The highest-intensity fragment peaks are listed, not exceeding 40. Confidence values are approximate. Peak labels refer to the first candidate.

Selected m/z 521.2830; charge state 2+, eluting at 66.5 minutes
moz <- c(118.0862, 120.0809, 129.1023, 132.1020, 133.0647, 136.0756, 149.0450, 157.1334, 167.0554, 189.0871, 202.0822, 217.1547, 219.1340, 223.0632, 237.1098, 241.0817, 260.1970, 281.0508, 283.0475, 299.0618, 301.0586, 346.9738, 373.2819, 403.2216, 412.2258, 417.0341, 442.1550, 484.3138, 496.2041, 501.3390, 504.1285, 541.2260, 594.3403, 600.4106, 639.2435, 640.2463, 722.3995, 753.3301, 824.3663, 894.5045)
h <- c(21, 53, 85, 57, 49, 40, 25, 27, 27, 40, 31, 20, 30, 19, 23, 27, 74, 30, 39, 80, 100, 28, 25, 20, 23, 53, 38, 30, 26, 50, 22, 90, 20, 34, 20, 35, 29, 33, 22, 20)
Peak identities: 132.10 = y1, 260.20 = y2, 373.28 = y3, 501.34 = y4, 600.41 = y5, 241.08 = b2, 442.16 = b4, 541.23 = b5, 484.31 = y4-NH3
Call: (pyro)-QESNVQLKL 0.99
Formula: C45H76N12O16
Precursor mass error: +1.2 ppm
Backbone bonds with an ion: 6 of 8
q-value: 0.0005
Precursor neutral mass: 1040.551 Da
Order not fixed by the main ion series: Q1-E2, S3-N4

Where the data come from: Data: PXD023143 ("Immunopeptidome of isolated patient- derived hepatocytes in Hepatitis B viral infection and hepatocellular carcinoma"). organism=Homo sapiens. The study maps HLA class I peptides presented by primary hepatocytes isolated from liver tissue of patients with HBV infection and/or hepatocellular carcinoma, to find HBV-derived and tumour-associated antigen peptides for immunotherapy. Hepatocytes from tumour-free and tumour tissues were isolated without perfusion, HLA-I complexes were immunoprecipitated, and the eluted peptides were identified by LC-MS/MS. Conditions of this sample: extract: HLA-I bound peptides (immunoprecipitation). No protease digestion was performed before the peptides were measured. The instrument was Orbitrap Fusion Lumos, and the fragmentation method was HCD.